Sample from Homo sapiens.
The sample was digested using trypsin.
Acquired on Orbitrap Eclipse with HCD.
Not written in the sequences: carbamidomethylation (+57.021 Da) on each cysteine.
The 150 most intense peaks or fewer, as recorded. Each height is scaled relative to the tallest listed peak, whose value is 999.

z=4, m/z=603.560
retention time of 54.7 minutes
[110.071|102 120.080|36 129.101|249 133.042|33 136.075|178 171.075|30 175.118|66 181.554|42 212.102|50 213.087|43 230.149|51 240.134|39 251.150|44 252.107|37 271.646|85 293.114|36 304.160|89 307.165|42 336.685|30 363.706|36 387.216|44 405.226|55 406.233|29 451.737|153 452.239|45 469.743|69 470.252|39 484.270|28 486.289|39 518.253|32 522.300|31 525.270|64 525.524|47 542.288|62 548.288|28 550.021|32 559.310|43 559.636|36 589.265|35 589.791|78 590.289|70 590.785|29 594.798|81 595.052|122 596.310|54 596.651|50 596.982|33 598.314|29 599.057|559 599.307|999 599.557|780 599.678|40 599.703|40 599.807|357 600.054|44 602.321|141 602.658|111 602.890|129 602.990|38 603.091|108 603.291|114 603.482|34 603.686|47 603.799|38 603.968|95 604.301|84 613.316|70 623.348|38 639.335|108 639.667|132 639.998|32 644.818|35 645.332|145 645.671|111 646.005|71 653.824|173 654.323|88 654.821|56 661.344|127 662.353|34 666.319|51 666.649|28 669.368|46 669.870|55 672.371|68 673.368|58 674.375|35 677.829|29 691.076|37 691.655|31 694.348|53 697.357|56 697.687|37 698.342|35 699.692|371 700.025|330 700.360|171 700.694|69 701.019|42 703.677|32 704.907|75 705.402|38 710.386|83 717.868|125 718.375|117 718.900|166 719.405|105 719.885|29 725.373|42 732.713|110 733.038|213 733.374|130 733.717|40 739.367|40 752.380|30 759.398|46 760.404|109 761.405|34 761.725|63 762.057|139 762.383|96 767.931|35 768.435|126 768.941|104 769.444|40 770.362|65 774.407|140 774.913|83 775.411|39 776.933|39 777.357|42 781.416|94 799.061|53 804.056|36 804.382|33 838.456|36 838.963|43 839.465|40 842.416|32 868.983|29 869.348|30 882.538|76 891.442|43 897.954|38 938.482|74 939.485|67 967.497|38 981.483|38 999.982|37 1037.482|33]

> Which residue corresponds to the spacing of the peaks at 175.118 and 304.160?
The separation is 129.042, consistent with glutamate (E) at residue mass 129.043.

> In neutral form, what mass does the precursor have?
Neutral mass = 4 × (m/z − 1.00728) = 2410.211 Da.

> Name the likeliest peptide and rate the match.
  QSVYEEKLKQFEERLAEER (99%)

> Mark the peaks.
175.12: y1, 304.16: y2, 387.22: y6(2+), 451.74: y7(2+), 589.79: y9(2+), 653.82: y10(2+), 717.87: y11(2+), 774.41: y12(2+), 838.46: y13(2+), 559.31: y13(3+), 967.50: y15(2+), 645.33: y15(3+), 699.69: y16(3+), 732.71: y17(3+), 761.73: y18(3+), 897.95: b14(2+), 644.82: y10-H2O(2+), 589.27: b5-H2O, 599.06: prec-H2O(4+), 599.31: prec-NH3(4+), 293.11: YE internal, 120.08: imm. F, 136.08: imm. Y, 452.24: y7(2+) iso1, 590.29: y9(2+) iso1, 599.56: prec-NH3(4+) iso1, 599.81: prec-NH3(4+) iso2, 600.05: prec-NH3(4+) iso3, 645.67: y15(3+) iso1, 646.01: y15(3+) iso2, 654.32: y10(2+) iso1, 654.82: y10(2+) iso2, 700.03: y16(3+) iso1, 700.36: y16(3+) iso2, 700.69: y16(3+) iso3, 718.38: y11(2+) iso1, 762.06: y18(3+) iso1, 774.91: y12(2+) iso1, 775.41: y12(2+) iso2, 838.96: y13(2+) iso1, 839.47: y13(2+) iso2